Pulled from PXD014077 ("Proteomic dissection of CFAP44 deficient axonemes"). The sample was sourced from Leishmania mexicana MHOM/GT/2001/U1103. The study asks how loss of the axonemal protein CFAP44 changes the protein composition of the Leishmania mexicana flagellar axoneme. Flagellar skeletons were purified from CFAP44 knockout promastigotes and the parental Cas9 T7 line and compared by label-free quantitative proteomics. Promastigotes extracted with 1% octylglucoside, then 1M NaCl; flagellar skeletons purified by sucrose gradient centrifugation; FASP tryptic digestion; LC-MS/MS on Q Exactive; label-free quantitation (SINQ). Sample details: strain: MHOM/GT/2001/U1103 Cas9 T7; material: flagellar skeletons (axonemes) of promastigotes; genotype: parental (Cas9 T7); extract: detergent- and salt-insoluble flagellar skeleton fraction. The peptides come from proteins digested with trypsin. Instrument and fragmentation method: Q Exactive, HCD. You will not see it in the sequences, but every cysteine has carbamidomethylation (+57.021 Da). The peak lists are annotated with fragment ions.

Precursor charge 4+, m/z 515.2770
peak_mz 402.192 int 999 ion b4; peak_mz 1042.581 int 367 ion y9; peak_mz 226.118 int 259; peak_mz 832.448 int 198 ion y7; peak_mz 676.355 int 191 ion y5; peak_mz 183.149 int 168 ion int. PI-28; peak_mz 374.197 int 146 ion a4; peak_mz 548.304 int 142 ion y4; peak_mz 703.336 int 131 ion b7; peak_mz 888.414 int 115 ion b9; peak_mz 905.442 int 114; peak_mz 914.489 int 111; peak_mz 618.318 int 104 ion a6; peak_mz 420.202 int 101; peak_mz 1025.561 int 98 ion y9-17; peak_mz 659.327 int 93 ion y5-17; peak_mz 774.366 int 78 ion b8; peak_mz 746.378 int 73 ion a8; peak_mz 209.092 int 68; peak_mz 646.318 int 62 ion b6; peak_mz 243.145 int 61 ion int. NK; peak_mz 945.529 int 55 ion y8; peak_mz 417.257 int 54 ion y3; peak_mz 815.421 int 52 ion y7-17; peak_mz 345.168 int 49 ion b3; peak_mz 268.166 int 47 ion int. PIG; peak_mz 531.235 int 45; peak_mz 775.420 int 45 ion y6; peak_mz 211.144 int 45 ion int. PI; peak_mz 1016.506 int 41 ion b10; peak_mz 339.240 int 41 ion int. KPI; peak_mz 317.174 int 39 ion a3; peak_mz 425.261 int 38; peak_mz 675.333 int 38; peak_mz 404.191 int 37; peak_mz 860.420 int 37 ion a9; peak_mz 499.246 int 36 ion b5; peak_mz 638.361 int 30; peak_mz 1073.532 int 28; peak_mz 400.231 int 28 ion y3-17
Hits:
  RGMGPFGANKPIGVQMNRK 0.99
Modified residues: none; Formula: C88H148N30O23S2; Calculated mass: 2057.0775 Da; Backbone bonds with an ion: 14 of 18; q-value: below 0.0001; Stretches of unproven order: R1-M3, N17-K19